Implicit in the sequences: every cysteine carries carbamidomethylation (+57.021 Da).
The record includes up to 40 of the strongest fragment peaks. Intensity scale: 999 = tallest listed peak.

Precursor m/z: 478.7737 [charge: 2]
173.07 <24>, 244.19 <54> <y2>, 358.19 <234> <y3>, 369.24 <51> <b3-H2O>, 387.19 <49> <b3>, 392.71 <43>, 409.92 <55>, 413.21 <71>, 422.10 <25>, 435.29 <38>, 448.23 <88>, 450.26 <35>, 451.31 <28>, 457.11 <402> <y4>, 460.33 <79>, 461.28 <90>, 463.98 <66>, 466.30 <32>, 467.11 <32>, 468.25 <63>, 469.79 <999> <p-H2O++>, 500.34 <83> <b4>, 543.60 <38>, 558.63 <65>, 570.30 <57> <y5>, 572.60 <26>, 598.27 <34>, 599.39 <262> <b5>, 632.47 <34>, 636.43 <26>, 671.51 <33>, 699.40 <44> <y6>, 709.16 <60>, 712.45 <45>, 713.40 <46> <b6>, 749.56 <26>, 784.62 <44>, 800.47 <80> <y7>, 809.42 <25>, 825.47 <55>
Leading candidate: (+43.01)-LTELVNPK (confidence 90%)
Modified residues: carbamylation on the N-terminus
Bonds covered: 6 of 7
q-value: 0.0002
Protein's organism: Bacillus subtilis
Precursor neutral mass: 955.533 Da

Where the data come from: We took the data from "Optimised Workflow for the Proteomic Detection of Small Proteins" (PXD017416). Sample organism: Bacillus subtilis subsp. subtilis str. 168. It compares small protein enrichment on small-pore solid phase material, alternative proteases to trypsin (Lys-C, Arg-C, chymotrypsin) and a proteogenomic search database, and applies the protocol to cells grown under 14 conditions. Sample details: strain: 168 trp+; material: cells; extract: Lys-C digest; method: LTQ Orbitrap Elite, CID. Digestion protease: trypsin. Fragmentation = CID. The fragment scans are low resolution (about ±0.5 m/z).